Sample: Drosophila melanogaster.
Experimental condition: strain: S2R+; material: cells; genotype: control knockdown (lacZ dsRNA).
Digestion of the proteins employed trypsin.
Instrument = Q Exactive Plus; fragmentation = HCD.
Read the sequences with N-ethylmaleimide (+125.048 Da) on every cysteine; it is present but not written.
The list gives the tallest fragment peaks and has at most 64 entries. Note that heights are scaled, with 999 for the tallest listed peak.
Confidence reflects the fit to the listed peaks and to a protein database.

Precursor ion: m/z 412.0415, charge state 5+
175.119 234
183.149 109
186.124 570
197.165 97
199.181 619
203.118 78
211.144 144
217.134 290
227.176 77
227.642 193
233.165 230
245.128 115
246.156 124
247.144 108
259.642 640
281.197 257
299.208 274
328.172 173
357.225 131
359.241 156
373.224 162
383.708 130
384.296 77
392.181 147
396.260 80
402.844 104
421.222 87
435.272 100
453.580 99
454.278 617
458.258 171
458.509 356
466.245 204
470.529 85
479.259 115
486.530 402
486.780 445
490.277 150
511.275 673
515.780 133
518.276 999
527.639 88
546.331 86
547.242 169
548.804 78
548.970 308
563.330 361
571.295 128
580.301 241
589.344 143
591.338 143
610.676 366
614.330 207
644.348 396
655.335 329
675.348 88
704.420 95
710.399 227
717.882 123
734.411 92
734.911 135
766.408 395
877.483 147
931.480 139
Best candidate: LLGKLPFKEVYLHPM(+15.99)VR
Reliability: 0.99
Close rivals: -
PTMs: oxidation on M15; Observed mass: 2055.171 Da
Fragment matches:
175.119,y1 +R
421.222,y3 +M(+15.99)V
518.276,y4 +P
259.642,y4^2+
655.335,y5 +H
328.172,y5^2+
931.480,y7 +YL
466.245,y7^2+
515.780,y8^2+ +V
580.301,y9^2+ +E
644.348,y10^2+ +K
717.882,y11^2+ +F
766.408,y12^2+ +P
511.275,y12^3+
548.970,y13^3+ +L
610.676,y15^3+ +GK
227.176,b2 +LL
357.225,y3-64
454.278,y4-64
227.642,y4-64^2+
591.338,y5-64
704.420,y6-64
571.295,y9-18^2+
734.411,y12-64^2+
199.181,a2
183.149,internal-LP-28
186.124,internal-GK
211.144,internal-LP
217.134,internal-PF-28
245.128,internal-PF
299.208,internal-LGK
373.224,internal-PFK
392.181,internal-EVY
396.260,internal-GKLP
734.911,y12-64^2+ M+1